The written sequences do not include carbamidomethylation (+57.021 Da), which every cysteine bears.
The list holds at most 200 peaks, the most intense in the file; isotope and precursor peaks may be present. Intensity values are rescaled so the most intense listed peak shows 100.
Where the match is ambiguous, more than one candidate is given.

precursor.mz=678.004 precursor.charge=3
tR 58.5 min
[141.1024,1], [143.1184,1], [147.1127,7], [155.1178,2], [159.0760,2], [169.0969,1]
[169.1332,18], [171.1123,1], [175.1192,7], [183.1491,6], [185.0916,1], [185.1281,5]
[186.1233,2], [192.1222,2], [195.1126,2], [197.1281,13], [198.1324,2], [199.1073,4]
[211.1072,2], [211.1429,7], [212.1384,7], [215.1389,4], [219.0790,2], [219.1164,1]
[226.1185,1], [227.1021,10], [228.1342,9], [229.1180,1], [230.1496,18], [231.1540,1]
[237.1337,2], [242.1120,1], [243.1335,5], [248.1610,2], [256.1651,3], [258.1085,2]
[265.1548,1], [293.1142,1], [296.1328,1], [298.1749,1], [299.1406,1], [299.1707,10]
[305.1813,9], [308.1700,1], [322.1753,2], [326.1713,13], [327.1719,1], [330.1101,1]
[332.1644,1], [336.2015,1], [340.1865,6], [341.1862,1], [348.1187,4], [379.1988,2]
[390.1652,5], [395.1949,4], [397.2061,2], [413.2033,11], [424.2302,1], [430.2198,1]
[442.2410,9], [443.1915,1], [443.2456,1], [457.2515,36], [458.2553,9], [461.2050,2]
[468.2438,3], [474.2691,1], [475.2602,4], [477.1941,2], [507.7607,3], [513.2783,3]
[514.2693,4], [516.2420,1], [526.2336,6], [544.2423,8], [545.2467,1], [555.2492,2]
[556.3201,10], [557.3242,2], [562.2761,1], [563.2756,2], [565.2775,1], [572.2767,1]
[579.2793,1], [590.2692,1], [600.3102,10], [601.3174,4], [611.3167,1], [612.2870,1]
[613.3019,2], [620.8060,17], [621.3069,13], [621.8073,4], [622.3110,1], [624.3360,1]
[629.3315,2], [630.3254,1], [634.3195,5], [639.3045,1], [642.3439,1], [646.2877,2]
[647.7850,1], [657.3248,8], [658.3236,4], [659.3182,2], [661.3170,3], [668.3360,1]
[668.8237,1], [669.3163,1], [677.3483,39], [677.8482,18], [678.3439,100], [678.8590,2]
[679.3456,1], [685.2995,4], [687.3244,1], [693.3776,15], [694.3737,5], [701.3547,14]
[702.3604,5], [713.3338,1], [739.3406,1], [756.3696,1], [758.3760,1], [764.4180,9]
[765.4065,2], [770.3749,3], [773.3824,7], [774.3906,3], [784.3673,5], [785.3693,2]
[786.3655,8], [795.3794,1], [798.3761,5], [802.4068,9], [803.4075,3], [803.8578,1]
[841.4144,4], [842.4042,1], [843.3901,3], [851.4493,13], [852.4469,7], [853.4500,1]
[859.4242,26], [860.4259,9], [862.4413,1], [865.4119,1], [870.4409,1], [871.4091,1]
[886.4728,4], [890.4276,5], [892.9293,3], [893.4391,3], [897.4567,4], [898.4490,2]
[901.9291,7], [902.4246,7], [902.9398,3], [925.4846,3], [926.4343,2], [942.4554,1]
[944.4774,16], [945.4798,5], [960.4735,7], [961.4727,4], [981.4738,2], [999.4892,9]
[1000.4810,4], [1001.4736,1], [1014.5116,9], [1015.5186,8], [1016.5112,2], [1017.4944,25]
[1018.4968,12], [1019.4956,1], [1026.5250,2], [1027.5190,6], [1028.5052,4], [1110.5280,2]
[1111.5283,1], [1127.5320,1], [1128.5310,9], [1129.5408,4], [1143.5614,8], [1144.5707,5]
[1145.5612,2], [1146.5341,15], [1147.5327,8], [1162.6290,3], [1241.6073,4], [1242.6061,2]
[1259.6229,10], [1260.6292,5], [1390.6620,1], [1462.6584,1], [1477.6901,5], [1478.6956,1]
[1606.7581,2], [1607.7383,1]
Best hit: TKPVESMLEGTGTTSAHGTK
Confidence: 99%
PTMs: none | Chemical formula: C84H142N24O32S | Share of listed intensity explained: 35% | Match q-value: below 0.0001 | Source protein: Solute carrier family 7 member 14 (Slc7a14, Q8BXR1) | Residues: 29-48 | Neutral mass: 2030.990 Da
Peak assignments: 147.1127 y1, 248.1610 y2, 305.1813 y3, 442.2410 y4, 513.2783 y5, 600.3102 y6, 701.3547 y7, 802.4068 y8, 859.4242 y9, 430.2198 y9++, 960.4735 y10, 1017.4944 y11, 1146.5341 y12, 1259.6229 y13, 1390.6620 y14, 1477.6901 y15, 739.3406 y15++, 1606.7581 y16, 901.9291 y18++, 230.1496 b2, 642.3439 b6, 773.3824 b7, 886.4728 b8, 892.9293 b18++, 424.2302 y4-H2O, 841.4144 y9-H2O, 842.4042 y9-NH3, 942.4554 y10-H2O, 999.4892 y11-H2O, 1128.5310 y12-H2O, 1241.6073 y13-H2O, 687.3244 y14-NH3++, 212.1384 b2-H2O, 624.3360 b6-H2O, 756.3696 b7-NH3, 657.3248 b13-H2O++, 296.1328 internal SAH, 326.1713 internal PVE, 332.1644 internal SML, 413.2033 internal PVES, 461.2050 internal ESML, 544.2423 internal PVESM, 231.1540 b2 iso1, 327.1719 internal PVE iso1, 443.2456 y4 iso1, 545.2467 internal PVESM iso1, 601.3174 y6 iso1, 702.3604 y7 iso1, 774.3906 b7 iso1, 803.4075 y8 iso1, 860.4259 y9 iso1, 902.4246 y18++ iso1, 961.4727 y10 iso1, 1018.4968 y11 iso1, 1019.4956 y11 iso2, 1129.5408 y12-H2O iso1, 1147.5327 y12 iso1, 1242.6061 y13-H2O iso1, 1260.6292 y13 iso1, 1478.6956 y15 iso1

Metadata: In terms of species, the sample is from Mus musculus. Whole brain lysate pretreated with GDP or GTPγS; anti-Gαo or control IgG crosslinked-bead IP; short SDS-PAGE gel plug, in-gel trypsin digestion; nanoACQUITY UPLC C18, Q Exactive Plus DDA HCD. Protein digestion was performed with trypsin. Fragmentation by HCD; spectra measured on Q Exactive Plus.